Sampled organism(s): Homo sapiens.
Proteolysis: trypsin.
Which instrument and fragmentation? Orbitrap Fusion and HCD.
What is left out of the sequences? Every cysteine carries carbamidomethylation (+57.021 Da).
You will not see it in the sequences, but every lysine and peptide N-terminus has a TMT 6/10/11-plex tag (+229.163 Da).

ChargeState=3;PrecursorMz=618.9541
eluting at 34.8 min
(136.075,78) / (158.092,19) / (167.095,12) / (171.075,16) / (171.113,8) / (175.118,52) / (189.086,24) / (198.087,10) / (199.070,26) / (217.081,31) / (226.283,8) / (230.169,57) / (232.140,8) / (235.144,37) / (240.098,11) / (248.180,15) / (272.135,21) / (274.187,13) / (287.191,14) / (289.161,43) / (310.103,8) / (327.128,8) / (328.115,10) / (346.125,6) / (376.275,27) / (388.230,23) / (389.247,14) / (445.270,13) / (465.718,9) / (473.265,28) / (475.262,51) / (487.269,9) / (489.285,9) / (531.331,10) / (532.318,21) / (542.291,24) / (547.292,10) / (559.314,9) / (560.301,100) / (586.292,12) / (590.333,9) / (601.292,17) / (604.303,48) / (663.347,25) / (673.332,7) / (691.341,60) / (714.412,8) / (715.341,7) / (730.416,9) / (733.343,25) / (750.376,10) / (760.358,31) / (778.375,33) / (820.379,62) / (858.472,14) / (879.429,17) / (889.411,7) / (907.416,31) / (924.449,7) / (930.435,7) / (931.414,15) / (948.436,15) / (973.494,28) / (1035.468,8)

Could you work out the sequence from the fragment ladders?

From precursor m/z 618.9541 and charge 3+, the neutral mass comes to 1853.840 Da.

The y-ion series, read from the C-terminus, with a start of 19.018 (water plus a proton):
y1 175.118: +156.100 = R
y2 232.140: +57.022 = G
y3 289.161: +57.021 = G
y4 388.230: +99.069 = V
y5 475.262: +87.032 = S
y6 604.303: +129.041 = E
y7 733.343: +129.040 = E
y8 820.379: +87.036 = S
y9 948.436: +128.057 = Q
From the last y ion to the intact peptide (MH+): 906.41 = an unassigned stretch

b ladder from the N-terminus, baseline proton = 1.007:
b1 287.191: +286.184 = G with the terminal +229.16
b2 473.265: +186.074 = W
b3 560.301: +87.036 = S
b4 691.341: +131.040 = M
b5 778.375: +87.034 = S
b6 907.416: +129.041 = E
b7 1035.468: +128.052 = Q

The spectrum is assigned to GWSMSEQSEESVGGR, calculated mass 1853.842 Da.

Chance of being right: 99%
Fragment matches: y1-17 (158.092) | y1 (175.118) | int SE-28 (189.086) | int SE-18 (199.070) | int SE (217.081) | intact tag (230.169) | y2 (232.140) | y3-17 (272.135) | b1 (287.191) | y3 (289.161) | int SEE-18 (328.115) | int SEE (346.125) | y4 (388.230) | a2 (445.270) | y9-18^2 (465.718) | b2 (473.265) | y5 (475.262) | b3-18 (542.291) | b3 (560.301) | y6-18 (586.292) | y6 (604.303) | a4 (663.347) | b4-18 (673.332) | b4 (691.341) | y7-18 (715.341) | y7 (733.343) | a5 (750.376) | b5-18 (760.358) | b5 (778.375) | y8 (820.379) | b6-18 (889.411) | b6 (907.416) | y9-17 (931.414) | y9 (948.436) | b7 (1035.468)